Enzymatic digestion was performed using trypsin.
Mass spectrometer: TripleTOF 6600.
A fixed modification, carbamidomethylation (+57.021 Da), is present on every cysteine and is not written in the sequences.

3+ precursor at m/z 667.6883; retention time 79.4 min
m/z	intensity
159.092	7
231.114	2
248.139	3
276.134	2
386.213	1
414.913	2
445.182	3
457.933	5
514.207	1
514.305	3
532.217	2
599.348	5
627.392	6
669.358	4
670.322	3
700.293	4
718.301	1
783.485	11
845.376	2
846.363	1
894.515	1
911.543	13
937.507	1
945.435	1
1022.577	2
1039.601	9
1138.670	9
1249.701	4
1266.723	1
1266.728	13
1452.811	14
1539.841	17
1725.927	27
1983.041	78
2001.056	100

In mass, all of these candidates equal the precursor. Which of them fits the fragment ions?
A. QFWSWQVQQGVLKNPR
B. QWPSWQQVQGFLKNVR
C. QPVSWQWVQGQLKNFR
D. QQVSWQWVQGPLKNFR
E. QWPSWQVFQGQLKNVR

Best fit: A
Number of matched b and y ions: 12 for A, 0 for B, 0 for C, 0 for D and 0 for E.

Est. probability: 99%
Marked peaks: imm(W) at 159.09; a2+ at 248.14; b2+ at 276.13; y3+ at 386.21; b3-NH3+ at 445.18; y4+ at 514.31; b4-NH3+ at 532.22; y5+ at 627.39; b5-NH3+ at 718.30; y7+ at 783.49; b6-H2O+ at 845.38; b6-NH3+ at 846.36; y8-NH3+ at 894.52; y8+ at 911.54; b7-NH3+ at 945.44; y9-NH3+ at 1022.58; y9+ at 1039.60; y10+ at 1138.67; y11-NH3+ at 1249.70; y11+ at 1266.73; y12+ at 1452.81; y13+ at 1539.84; y14+ at 1725.93; precursor+ at 2001.06